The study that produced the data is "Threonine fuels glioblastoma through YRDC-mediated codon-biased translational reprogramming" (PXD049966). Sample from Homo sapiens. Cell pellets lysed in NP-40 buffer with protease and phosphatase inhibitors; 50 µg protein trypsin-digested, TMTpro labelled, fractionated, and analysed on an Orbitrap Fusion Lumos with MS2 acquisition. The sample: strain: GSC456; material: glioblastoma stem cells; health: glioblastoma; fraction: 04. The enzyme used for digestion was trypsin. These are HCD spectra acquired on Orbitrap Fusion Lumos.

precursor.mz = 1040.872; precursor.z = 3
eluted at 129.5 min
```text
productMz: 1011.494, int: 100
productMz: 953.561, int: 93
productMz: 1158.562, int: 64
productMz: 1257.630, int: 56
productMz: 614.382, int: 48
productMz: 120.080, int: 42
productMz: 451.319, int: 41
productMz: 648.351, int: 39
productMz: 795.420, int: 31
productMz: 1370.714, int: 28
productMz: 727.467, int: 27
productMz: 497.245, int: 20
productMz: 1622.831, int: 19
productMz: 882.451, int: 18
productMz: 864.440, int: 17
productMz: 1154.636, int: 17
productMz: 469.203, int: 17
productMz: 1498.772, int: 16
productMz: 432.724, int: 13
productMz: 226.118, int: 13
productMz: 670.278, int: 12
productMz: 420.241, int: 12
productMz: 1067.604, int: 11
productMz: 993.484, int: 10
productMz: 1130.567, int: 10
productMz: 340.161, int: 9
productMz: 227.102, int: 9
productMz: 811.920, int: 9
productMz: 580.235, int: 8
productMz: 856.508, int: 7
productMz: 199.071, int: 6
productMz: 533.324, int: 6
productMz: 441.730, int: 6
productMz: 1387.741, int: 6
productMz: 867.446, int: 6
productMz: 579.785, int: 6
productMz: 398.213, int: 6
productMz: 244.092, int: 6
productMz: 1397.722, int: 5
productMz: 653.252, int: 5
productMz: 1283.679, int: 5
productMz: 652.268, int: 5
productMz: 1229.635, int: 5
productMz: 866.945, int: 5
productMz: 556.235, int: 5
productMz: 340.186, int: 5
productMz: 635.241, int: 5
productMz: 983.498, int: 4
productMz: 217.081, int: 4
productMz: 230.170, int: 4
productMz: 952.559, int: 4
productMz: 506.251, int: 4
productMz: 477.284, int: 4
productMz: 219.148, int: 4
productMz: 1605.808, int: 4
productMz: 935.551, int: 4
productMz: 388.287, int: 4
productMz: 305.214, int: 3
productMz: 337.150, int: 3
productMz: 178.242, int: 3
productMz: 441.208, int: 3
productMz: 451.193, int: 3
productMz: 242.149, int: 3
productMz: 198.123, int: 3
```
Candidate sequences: {"(+304.21)-DLDFSEFVIQPQNESNPELYK(+304.21)": "near certain"}
Mods: a TMTpro tag on the N-terminus and a TMTpro tag on K21 | Calculated mass: 3119.5948 Da | Cleavages seen: 19 of 20 | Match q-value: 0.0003 | Source protein: Ubiquitin carboxyl-terminal hydrolase 11 (USP11, P51784) | Residues: 851-871 | Precursor neutral mass: 3119.594 Da | Order not fixed by the main ion series: P11-Q12
What each peak is:
```text
productMz: 1011.494, int: 100, ion: b6
productMz: 953.561, int: 93, ion: y5
productMz: 1158.562, int: 64, ion: b7
productMz: 1257.630, int: 56, ion: b8
productMz: 614.382, int: 48, ion: y2
productMz: 120.080, int: 42, ion: imm F
productMz: 451.319, int: 41, ion: y1
productMz: 648.351, int: 39, ion: b3
productMz: 795.420, int: 31, ion: b4
productMz: 1370.714, int: 28, ion: b9
productMz: 727.467, int: 27, ion: y3
productMz: 497.245, int: 20, ion: unknown
productMz: 1622.831, int: 19, ion: y11
productMz: 882.451, int: 18, ion: b5
productMz: 864.440, int: 17, ion: b5-H2O
productMz: 1154.636, int: 17, ion: y7
productMz: 469.203, int: 17, ion: int. PQNE
productMz: 1498.772, int: 16, ion: b10
productMz: 432.724, int: 13, ion: unknown
productMz: 226.118, int: 13, ion: int. QP
productMz: 670.278, int: 12, ion: int. PQNESN
productMz: 420.241, int: 12, ion: b1
productMz: 1067.604, int: 11, ion: y6
productMz: 993.484, int: 10, ion: b6-H2O
productMz: 1130.567, int: 10, ion: a7
productMz: 340.161, int: 9, ion: int. PQN
productMz: 227.102, int: 9, ion: int. PE
productMz: 811.920, int: 9, ion: y11++
productMz: 580.235, int: 8, ion: unknown
productMz: 856.508, int: 7, ion: y4
productMz: 199.071, int: 6, ion: int. SE-H2O
productMz: 533.324, int: 6, ion: b2
productMz: 441.730, int: 6, ion: unknown
productMz: 1387.741, int: 6, ion: unknown
productMz: 867.446, int: 6, ion: y12-H2O++ M+1
productMz: 579.785, int: 6, ion: unknown
productMz: 398.213, int: 6, ion: unknown
productMz: 244.092, int: 6, ion: int. NE
productMz: 1397.722, int: 5, ion: y9
productMz: 653.252, int: 5, ion: unknown
productMz: 1283.679, int: 5, ion: y8
productMz: 652.268, int: 5, ion: unknown
productMz: 1229.635, int: 5, ion: a8
productMz: 866.945, int: 5, ion: y12-H2O++
productMz: 556.235, int: 5, ion: int. PQNES
productMz: 340.186, int: 5, ion: int. PEL
productMz: 635.241, int: 5, ion: unknown
productMz: 983.498, int: 4, ion: a6
productMz: 217.081, int: 4, ion: int. SE
productMz: 230.170, int: 4, ion: unknown
productMz: 952.559, int: 4, ion: unknown
productMz: 506.251, int: 4, ion: unknown
productMz: 477.284, int: 4, ion: y5++
productMz: 219.148, int: 4, ion: unknown
productMz: 1605.808, int: 4, ion: y11-NH3
productMz: 935.551, int: 4, ion: y5-H2O
productMz: 388.287, int: 4, ion: unknown
productMz: 305.214, int: 3, ion: cleaved tag
productMz: 337.150, int: 3, ion: unknown
productMz: 178.242, int: 3, ion: unknown
productMz: 441.208, int: 3, ion: unknown
productMz: 451.193, int: 3, ion: unknown
productMz: 242.149, int: 3, ion: int. IQ
productMz: 198.123, int: 3, ion: int. QP-CO
```